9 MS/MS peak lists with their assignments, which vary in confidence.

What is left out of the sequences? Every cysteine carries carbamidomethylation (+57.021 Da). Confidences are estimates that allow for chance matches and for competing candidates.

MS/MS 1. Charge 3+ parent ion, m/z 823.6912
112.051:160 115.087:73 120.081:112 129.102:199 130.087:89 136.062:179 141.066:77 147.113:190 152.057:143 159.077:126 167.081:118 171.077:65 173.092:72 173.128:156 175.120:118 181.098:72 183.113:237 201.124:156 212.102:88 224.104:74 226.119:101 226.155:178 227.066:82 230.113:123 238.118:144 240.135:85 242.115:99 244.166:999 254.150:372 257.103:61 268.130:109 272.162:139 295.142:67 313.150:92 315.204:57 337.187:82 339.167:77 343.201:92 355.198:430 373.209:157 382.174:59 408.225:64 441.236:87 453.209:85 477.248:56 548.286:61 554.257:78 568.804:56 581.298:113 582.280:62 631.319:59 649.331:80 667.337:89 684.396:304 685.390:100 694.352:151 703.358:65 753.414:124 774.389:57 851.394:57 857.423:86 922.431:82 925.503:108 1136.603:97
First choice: LSAASTATPS[Phospho]AVAS[Phospho]ATAS[Phospho]PTLEPK (prob. 45%); alternatively LSAASTAT[Phospho]PSAVAS[Phospho]ATAS[Phospho]PTLEPK (prob. 30%)
Precursor neutral mass: 2468.052 Da
Fragment assignments, taking the likeliest candidate:
112.051 160 ?
115.087 73 ?
120.081 112 ?
129.102 199 y1-H2O
130.087 89 y1-NH3
136.062 179 ?
141.066 77 internal SA-H2O
147.113 190 y1
152.057 143 ?
159.077 126 internal SA
167.081 118 ?
171.077 65 ?
173.092 72 internal TA
173.128 156 a2
175.120 118 ?
181.098 72 ?
183.113 237 b2-H2O
201.124 156 b2
212.102 88 internal SAA-H2O
224.104 74 ?
226.119 101 ?
226.155 178 y2-H2O
227.066 82 ?
230.113 123 internal SAA
238.118 144 ?
240.135 85 ?
242.115 99 ?
244.166 999 y2
254.150 372 b3-H2O
257.103 61 ?
268.130 109 ?
272.162 139 b3
295.142 67 ?
313.150 92 ?
315.204 57 a4
337.187 82 ?
339.167 77 ?
343.201 92 b4
355.198 430 y3-H2O
373.209 157 y3
382.174 59 ?
408.225 64 ?
441.236 87 internal PTLE
453.209 85 y8-NH3 2+
477.248 56 ?
548.286 61 ?
554.257 78 ?
568.804 56 ?
581.298 113 ?
582.280 62 ?
631.319 59 ?
649.331 80 ?
667.337 89 ?
684.396 304 y6
685.390 100 ?
694.352 151 ?
703.358 65 b8
753.414 124 y7-H3PO4
774.389 57 ?
851.394 57 y7
857.423 86 ?
922.431 82 y8
925.503 108 y9-H3PO4
1136.603 97 ?

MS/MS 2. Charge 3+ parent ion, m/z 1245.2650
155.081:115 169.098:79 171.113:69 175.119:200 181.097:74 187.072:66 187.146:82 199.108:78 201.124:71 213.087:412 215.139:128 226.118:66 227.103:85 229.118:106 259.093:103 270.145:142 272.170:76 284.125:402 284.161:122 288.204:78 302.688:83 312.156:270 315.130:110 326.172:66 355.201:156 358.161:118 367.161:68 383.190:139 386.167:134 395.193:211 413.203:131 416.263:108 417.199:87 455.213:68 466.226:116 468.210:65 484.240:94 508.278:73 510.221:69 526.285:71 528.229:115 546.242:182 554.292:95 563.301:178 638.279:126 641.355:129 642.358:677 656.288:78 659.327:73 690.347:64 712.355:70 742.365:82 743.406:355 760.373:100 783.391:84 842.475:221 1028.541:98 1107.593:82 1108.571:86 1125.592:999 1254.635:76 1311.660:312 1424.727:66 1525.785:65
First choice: STVEEITPEGTTST[Phospho]PTIAPDVTLGEPGEVTPEQLR via the M+2 peak (prob. 35%); alternatively STVEEITPEGTTS[Phospho]TPTIAPDVTLGEPGEVTPEQLR via the M+2 peak (prob. 20%); alternatively STVEEITPEGT[Phospho]TSTPTIAPDVTLGEPGEVTPEQLR via the M+2 peak (prob. 10%); alternatively STVEEITPEGTT[Phospho]STPTIAPDVTLGEPGEVTPEQLR via the M+2 peak (prob. 10%)
Precursor neutral mass: 3732.773 Da (M+2 peak)
Fragment assignments, taking the likeliest candidate:
155.081 115 internal PG
169.098 79 internal AP
171.113 69 internal LG
175.119 200 y1
181.097 74 internal TP-H2O
187.072 66 internal EG
187.146 82 internal IT-CO
199.108 78 internal TP
201.124 71 internal TV
213.087 412 internal PD
215.139 128 internal IT
226.118 66 ?
227.103 85 internal PE
229.118 106 internal VE
259.093 103 internal EE
270.145 142 b3-H2O
272.170 76 ?
284.125 402 internal PEG
284.161 122 ?
288.204 78 y2
302.688 83 ?
312.156 270 internal PDV
315.130 110 ?
326.172 66 ?
355.201 156 ?
358.161 118 internal VEE
367.161 68 ?
383.190 139 ?
386.167 134 ?
395.193 211 ?
413.203 131 internal PDVT
416.263 108 y3
417.199 87 b4
455.213 68 ?
466.226 116 ?
468.210 65 ?
484.240 94 internal PGEVT
508.278 73 ?
510.221 69 ?
526.285 71 internal PDVTL
528.229 115 b5-H2O
546.242 182 b5
554.292 95 y10-H2O 2+
563.301 178 y10 2+
638.279 126 ?
641.355 129 ?
642.358 677 y5
656.288 78 ?
659.327 73 b6
690.347 64 ?
712.355 70 ?
742.365 82 b7-H2O
743.406 355 y6
760.373 100 b7
783.391 84 ?
842.475 221 y7
1028.541 98 y9
1107.593 82 ?
1108.571 86 y10-NH3
1125.592 999 y10
1254.635 76 y11
1311.660 312 y12
1424.727 66 ?
1525.785 65 y14

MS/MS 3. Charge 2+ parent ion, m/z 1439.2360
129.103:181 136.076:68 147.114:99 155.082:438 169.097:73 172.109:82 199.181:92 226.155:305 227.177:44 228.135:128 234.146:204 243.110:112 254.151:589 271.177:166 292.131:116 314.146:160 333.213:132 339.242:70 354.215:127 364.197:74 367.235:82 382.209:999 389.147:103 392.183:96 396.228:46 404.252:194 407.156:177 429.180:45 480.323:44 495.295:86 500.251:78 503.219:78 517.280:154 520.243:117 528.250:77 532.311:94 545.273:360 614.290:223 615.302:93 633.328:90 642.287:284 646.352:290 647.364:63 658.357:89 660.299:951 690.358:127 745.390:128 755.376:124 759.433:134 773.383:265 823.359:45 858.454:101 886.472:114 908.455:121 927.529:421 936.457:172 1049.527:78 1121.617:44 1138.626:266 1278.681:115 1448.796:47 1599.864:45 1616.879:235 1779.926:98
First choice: LLPGVQYDIYPAGIAS[Phospho]PNPALNQAVSK via the M+1 peak (prob. 99%)
Chemical formula: C128H203N32O41P | Monoisotopic mass: 2875.4521 Da | Precursor neutral mass: 2876.457 Da (M+1 peak) | Order taken from the database: P3-V5, Q6-D8, I9-S16, P17-N18, P19-A20
Fragment assignments:
129.103 181 y1-H2O
136.076 68 Imm-Y
147.114 99 y1
155.082 438 ?
169.097 73 ?
172.109 82 ?
199.181 92 a2
226.155 305 ?
227.177 44 b2
228.135 128 ?
234.146 204 y2
243.110 112 ?
254.151 589 internal PGV
271.177 166 ?
292.131 116 ?
314.146 160 internal NQA
333.213 132 y3
339.242 70 ?
354.215 127 ?
364.197 74 ?
367.235 82 internal LPGV
382.209 999 internal PGVQ
389.147 103 ?
392.183 96 internal YDI
396.228 46 internal NPAL
404.252 194 y4
407.156 177 internal QYD
429.180 45 ?
480.323 44 b5
495.295 86 ?
500.251 78 ?
503.219 78 ?
517.280 154 ?
520.243 117 internal QYDI
528.250 77 ?
532.311 94 y5
545.273 360 internal PGVQY
614.290 223 ?
615.302 93 ?
633.328 90 ?
642.287 284 ?
646.352 290 y6
647.364 63 ?
658.357 89 ?
660.299 951 internal PGVQYD
690.358 127 ?
745.390 128 ?
755.376 124 ?
759.433 134 y7
773.383 265 ?
823.359 45 ?
858.454 101 ?
886.472 114 b8
908.455 121 ?
927.529 421 y9
936.457 172 ?
1049.527 78 ?
1121.617 44 ?
1138.626 266 y11
1278.681 115 y13-H3PO4
1448.796 47 y15-H3PO4
1599.864 45 ?
1616.879 235 y17-H3PO4
1779.926 98 y18-H3PO4

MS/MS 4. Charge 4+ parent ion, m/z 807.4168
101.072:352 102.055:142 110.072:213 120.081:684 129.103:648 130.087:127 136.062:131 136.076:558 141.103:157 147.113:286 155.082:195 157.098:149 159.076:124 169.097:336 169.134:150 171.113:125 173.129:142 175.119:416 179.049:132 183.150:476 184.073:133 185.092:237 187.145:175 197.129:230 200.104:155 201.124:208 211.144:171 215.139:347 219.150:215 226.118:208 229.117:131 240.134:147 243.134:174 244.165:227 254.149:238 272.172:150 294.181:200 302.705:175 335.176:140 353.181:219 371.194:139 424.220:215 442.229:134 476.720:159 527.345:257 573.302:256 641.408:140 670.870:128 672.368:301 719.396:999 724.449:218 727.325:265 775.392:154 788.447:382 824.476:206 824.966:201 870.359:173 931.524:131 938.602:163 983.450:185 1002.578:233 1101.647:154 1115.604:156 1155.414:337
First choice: FVPGATGVEDPLT[Phospho]LTPIPSGGPVSLTDRPVR via the M+1 peak (prob. 30%); alternatively FVPGATGVEDPLTLT[Phospho]PIPSGGPVSLTDRPVR via the M+1 peak (prob. 20%); alternatively FVPGAT[Phospho]GVEDPLTLTPIPSGGPVSLTDRPVR via the M+1 peak (prob. 10%)
Precursor neutral mass: 3225.638 Da (M+1 peak)
Fragment assignments, taking the likeliest candidate:
101.072 352 ?
102.055 142 Imm-E
110.072 213 ?
120.081 684 Imm-F
129.103 648 ?
130.087 127 ?
136.062 131 ?
136.076 558 ?
141.103 157 ?
147.113 286 ?
155.082 195 ?
157.098 149 ?
159.076 124 ?
169.097 336 ?
169.134 150 ?
171.113 125 ?
173.129 142 ?
175.119 416 y1
179.049 132 ?
183.150 476 ?
184.073 133 ?
185.092 237 ?
187.145 175 ?
197.129 230 ?
200.104 155 ?
201.124 208 ?
211.144 171 ?
215.139 347 ?
219.150 215 a2
226.118 208 internal PGA
229.117 131 ?
240.134 147 ?
243.134 174 ?
244.165 227 ?
254.149 238 internal VPG
272.172 150 ?
294.181 200 ?
302.705 175 ?
335.176 140 ?
353.181 219 ?
371.194 139 ?
424.220 215 ?
442.229 134 ?
476.720 159 ?
527.345 257 y4
573.302 256 b6
641.408 140 ?
670.870 128 y13 2+
672.368 301 ?
719.396 999 y14 2+
724.449 218 ?
727.325 265 ?
775.392 154 ?
788.447 382 ?
824.476 206 y16 2+
824.966 201 ?
870.359 173 ?
931.524 131 y18 2+
938.602 163 ?
983.450 185 ?
1002.578 233 ?
1101.647 154 ?
1115.604 156 ?
1155.414 337 ?

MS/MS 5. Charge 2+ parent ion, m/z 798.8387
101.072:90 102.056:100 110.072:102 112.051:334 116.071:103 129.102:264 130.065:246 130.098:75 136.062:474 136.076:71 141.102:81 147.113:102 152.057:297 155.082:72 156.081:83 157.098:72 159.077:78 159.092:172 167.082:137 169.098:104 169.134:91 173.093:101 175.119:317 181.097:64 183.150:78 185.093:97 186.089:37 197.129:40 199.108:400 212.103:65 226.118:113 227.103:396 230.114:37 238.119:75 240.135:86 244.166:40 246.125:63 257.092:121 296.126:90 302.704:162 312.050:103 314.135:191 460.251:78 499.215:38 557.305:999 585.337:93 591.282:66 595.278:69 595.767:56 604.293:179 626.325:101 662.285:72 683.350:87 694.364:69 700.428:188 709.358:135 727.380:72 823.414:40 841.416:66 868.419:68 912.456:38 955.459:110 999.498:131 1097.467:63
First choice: WSPESANTS[Phospho]PPSTR (prob. 95%)
Chemical formula: C64H98N19O27P | Monoisotopic mass: 1595.6617 Da | Precursor neutral mass: 1595.663 Da | Order taken from the database: W1-S2, P3-E4, S5-S9, P11-T13
Fragment assignments:
101.072 90 ?
102.056 100 Imm-E
110.072 102 ?
112.051 334 ?
116.071 103 ?
129.102 264 ?
130.065 246 ?
130.098 75 ?
136.062 474 ?
136.076 71 ?
141.102 81 ?
147.113 102 ?
152.057 297 ?
155.082 72 ?
156.081 83 ?
157.098 72 ?
159.077 78 ?
159.092 172 Imm-W
167.082 137 ?
169.098 104 ?
169.134 91 ?
173.093 101 ?
175.119 317 y1
181.097 64 ?
183.150 78 ?
185.093 97 ?
186.089 37 ?
197.129 40 ?
199.108 400 ?
212.103 65 ?
226.118 113 ?
227.103 396 ?
230.114 37 ?
238.119 75 ?
240.135 86 ?
244.166 40 ?
246.125 63 a2
257.092 121 ?
296.126 90 internal SPE-H2O
302.704 162 ?
312.050 103 ?
314.135 191 internal SPE
460.251 78 y4
499.215 38 internal PESAN
557.305 999 y5
585.337 93 ?
591.282 66 ?
595.278 69 ?
595.767 56 ?
604.293 179 ?
626.325 101 y6-H3PO4
662.285 72 y12 2+
683.350 87 ?
694.364 69 ?
700.428 188 ?
709.358 135 ?
727.380 72 y7-H3PO4
823.414 40 ?
841.416 66 y8-H3PO4
868.419 68 ?
912.456 38 y9-H3PO4
955.459 110 ?
999.498 131 y10-H3PO4
1097.467 63 y10

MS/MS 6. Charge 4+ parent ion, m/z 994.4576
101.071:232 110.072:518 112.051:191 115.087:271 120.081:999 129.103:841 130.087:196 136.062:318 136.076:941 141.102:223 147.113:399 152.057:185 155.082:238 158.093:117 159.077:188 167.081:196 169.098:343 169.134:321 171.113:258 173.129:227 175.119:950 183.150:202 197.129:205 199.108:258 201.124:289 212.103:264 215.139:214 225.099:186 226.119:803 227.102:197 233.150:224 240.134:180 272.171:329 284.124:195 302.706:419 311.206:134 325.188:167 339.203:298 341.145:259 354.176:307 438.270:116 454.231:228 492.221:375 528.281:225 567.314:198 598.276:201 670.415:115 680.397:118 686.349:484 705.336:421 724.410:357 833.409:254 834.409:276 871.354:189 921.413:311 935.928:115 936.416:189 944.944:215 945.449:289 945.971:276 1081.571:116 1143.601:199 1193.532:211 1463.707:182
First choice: YSNVS[Phospho]FIGAQRPHGTPDPVSAVGSLYSNASEGGVGMER via the M+1 peak (prob. 15%); alternatively YS[Phospho]NVSFIGAQRPHGTPDPVSAVGSLYSNASEGGVGMER via the M+1 peak (prob. 15%); alternatively YSNVSFIGAQRPHGT[Phospho]PDPVSAVGSLYSNASEGGVGMER via the M+1 peak (prob. 15%); alternatively YSN[Deamidated]VS[Phospho]FIGAQRPHGTPDPVSAVGSLYSNASEGGVGMER (prob. 10%)
Precursor neutral mass: 3973.801 Da (M+1 peak)
Fragment assignments, taking the likeliest candidate:
101.071 232 Imm-Q
110.072 518 Imm-H
112.051 191 ?
115.087 271 ?
120.081 999 Imm-F
129.103 841 ?
130.087 196 ?
136.062 318 ?
136.076 941 Imm-Y
141.102 223 ?
147.113 399 ?
152.057 185 ?
155.082 238 ?
158.093 117 y1-NH3
159.077 188 ?
167.081 196 ?
169.098 343 ?
169.134 321 ?
171.113 258 ?
173.129 227 ?
175.119 950 y1
183.150 202 ?
197.129 205 ?
199.108 258 ?
201.124 289 ?
212.103 264 ?
215.139 214 ?
225.099 186 ?
226.119 803 ?
227.102 197 ?
233.150 224 ?
240.134 180 ?
272.171 329 ?
284.124 195 ?
302.706 419 ?
311.206 134 ?
325.188 167 ?
339.203 298 ?
341.145 259 ?
354.176 307 ?
438.270 116 ?
454.231 228 ?
492.221 375 y4
528.281 225 ?
567.314 198 ?
598.276 201 b16 3+
670.415 115 ?
680.397 118 ?
686.349 484 ?
705.336 421 y7
724.410 357 ?
833.409 254 ?
834.409 276 ?
871.354 189 ?
921.413 311 y9
935.928 115 y19 2+
936.416 189 ?
944.944 215 ?
945.449 289 ?
945.971 276 ?
1081.571 116 ?
1143.601 199 ?
1193.532 211 y12
1463.707 182 ?

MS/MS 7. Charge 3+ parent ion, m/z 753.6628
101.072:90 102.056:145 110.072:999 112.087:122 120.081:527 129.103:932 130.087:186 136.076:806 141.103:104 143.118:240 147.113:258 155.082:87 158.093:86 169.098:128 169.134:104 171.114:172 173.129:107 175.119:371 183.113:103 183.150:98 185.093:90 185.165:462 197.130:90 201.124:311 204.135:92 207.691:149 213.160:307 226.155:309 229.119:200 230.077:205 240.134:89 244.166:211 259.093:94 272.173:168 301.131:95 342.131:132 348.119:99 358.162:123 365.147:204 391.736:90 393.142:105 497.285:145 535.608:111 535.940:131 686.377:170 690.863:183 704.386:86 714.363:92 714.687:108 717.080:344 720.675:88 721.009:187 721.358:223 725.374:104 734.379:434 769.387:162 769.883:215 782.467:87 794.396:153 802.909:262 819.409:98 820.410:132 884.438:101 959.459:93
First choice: GGDYYHSSYHAS[Phospho]APSLGRPR via the M+1 peak (prob. 65%); alternatively GGDYYHSS[Phospho]YHASAPSLGRPR via the M+1 peak (prob. 20%)
Precursor neutral mass: 2257.967 Da (M+1 peak)
Fragment assignments, taking the likeliest candidate:
101.072 90 ?
102.056 145 ?
110.072 999 Imm-H
112.087 122 Imm-R-NH3
120.081 527 ?
129.103 932 ?
130.087 186 ?
136.076 806 Imm-Y
141.103 104 ?
143.118 240 ?
147.113 258 ?
155.082 87 ?
158.093 86 y1-NH3
169.098 128 ?
169.134 104 ?
171.114 172 ?
173.129 107 ?
175.119 371 y1
183.113 103 ?
183.150 98 ?
185.093 90 ?
185.165 462 ?
197.130 90 ?
201.124 311 ?
204.135 92 ?
207.691 149 ?
213.160 307 ?
226.155 309 ?
229.119 200 ?
230.077 205 b3
240.134 89 ?
244.166 211 ?
259.093 94 ?
272.173 168 y2
301.131 95 ?
342.131 132 ?
348.119 99 ?
358.162 123 ?
365.147 204 a4
391.736 90 y7 2+
393.142 105 b4
497.285 145 y10-H3PO4 2+
535.608 111 ?
535.940 131 ?
686.377 170 ?
690.863 183 y13-H3PO4 2+
704.386 86 ?
714.363 92 ?
714.687 108 ?
717.080 344 ?
720.675 88 precursor-H3PO4 3+
721.009 187 precursor-H3PO4 3+ iso1
721.358 223 ?
725.374 104 ?
734.379 434 y14-H3PO4 2+
769.387 162 ?
769.883 215 ?
782.467 87 y7
794.396 153 ?
802.909 262 y15-H3PO4 2+
819.409 98 ?
820.410 132 ?
884.438 101 y16-H3PO4 2+
959.459 93 ?

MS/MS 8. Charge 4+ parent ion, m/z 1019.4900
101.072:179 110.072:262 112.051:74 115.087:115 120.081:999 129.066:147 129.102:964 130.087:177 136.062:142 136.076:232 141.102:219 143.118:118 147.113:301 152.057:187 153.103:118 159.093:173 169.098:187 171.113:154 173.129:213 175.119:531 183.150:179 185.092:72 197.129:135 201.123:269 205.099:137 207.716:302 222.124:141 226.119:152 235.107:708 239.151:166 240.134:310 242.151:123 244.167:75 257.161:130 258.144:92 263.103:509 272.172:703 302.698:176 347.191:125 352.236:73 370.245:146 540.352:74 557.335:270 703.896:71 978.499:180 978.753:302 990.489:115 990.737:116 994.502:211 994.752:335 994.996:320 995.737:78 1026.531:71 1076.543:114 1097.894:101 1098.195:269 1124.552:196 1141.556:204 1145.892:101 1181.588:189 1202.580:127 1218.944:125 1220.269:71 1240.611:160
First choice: KQLGLGS[Phospho]PGSESM[Oxidation]SRPGSVAPVVNEQSRPPPAASGTSNSR via the M+2 peak (prob. 35%); alternatively KQLGLGSPGS[Phospho]ESM[Oxidation]SRPGSVAPVVN[Deamidated]EQSRPPPAASGTSNSR via the M+1 peak (prob. 5%)
Precursor neutral mass: 4073.931 Da (M+2 peak)
Fragment assignments, taking the likeliest candidate:
101.072 179 Imm-Q
110.072 262 ?
112.051 74 ?
115.087 115 ?
120.081 999 b2-H2O 2+
129.066 147 ?
129.102 964 ?
130.087 177 ?
136.062 142 ?
136.076 232 ?
141.102 219 ?
143.118 118 ?
147.113 301 ?
152.057 187 ?
153.103 118 ?
159.093 173 ?
169.098 187 ?
171.113 154 ?
173.129 213 ?
175.119 531 y1
183.150 179 ?
185.092 72 ?
197.129 135 ?
201.123 269 ?
205.099 137 ?
207.716 302 ?
222.124 141 ?
226.119 152 ?
235.107 708 ?
239.151 166 b2-H2O
240.134 310 b2-NH3
242.151 123 ?
244.167 75 ?
257.161 130 b2
258.144 92 internal SVA
263.103 509 ?
272.172 703 ?
302.698 176 ?
347.191 125 ?
352.236 73 b3-H2O
370.245 146 b3
540.352 74 b5
557.335 270 ?
703.896 71 ?
978.499 180 ?
978.753 302 ?
990.489 115 ?
990.737 116 ?
994.502 211 precursor-H3PO4 4+
994.752 335 precursor-H3PO4 4+ iso1
994.996 320 precursor-H3PO4 4+ iso2
995.737 78 ?
1026.531 71 ?
1076.543 114 ?
1097.894 101 ?
1098.195 269 ?
1124.552 196 ?
1141.556 204 y12
1145.892 101 ?
1181.588 189 ?
1202.580 127 ?
1218.944 125 ?
1220.269 71 ?
1240.611 160 ?

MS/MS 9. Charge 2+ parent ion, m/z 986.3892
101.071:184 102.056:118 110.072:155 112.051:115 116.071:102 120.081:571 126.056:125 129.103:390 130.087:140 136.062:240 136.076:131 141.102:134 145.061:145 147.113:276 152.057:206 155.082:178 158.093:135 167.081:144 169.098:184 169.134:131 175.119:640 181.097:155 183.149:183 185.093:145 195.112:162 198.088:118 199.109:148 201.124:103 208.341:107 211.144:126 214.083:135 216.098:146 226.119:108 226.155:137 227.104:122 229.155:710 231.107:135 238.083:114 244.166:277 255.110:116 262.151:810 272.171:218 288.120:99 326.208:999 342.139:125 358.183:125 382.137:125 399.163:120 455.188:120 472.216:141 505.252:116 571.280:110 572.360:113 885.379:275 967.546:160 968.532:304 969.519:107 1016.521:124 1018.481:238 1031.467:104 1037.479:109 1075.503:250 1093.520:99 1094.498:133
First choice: SGSQGM[Oxidation]SFGPPTSMFNS[Phospho]R via the M+1 peak (prob. 35%); alternatively SGSQGM[Oxidation]S[Phospho]FGPPTSMFN[Deamidated]SR (prob. 5%)
Precursor neutral mass: 1970.764 Da (M+1 peak)
Fragment assignments, taking the likeliest candidate:
101.071 184 Imm-Q
102.056 118 ?
110.072 155 ?
112.051 115 ?
116.071 102 ?
120.081 571 Imm-F
126.056 125 ?
129.103 390 ?
130.087 140 ?
136.062 240 ?
136.076 131 ?
141.102 134 ?
145.061 145 b2
147.113 276 ?
152.057 206 ?
155.082 178 ?
158.093 135 y1-NH3
167.081 144 ?
169.098 184 ?
169.134 131 ?
175.119 640 y1
181.097 155 ?
183.149 183 ?
185.093 145 ?
195.112 162 ?
198.088 118 ?
199.109 148 ?
201.124 103 ?
208.341 107 ?
211.144 126 ?
214.083 135 b3-H2O
216.098 146 ?
226.119 108 ?
226.155 137 ?
227.104 122 ?
229.155 710 ?
231.107 135 ?
238.083 114 ?
244.166 277 ?
255.110 116 ?
262.151 810 ?
272.171 218 ?
288.120 99 ?
326.208 999 ?
342.139 125 b4-H2O
358.183 125 y3-H3PO4
382.137 125 ?
399.163 120 b5-H2O
455.188 120 ?
472.216 141 ?
505.252 116 y4-H3PO4
571.280 110 ?
572.360 113 ?
885.379 275 ?
967.546 160 ?
968.532 304 ?
969.519 107 ?
1016.521 124 ?
1018.481 238 y9-H3PO4
1031.467 104 ?
1037.479 109 ?
1075.503 250 y10-H3PO4
1093.520 99 ?
1094.498 133 ?

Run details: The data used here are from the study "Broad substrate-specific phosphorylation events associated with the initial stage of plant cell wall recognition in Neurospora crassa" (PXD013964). Taxon: Neurospora crassa. Proteolysis: trypsin. The data come from Q Exactive.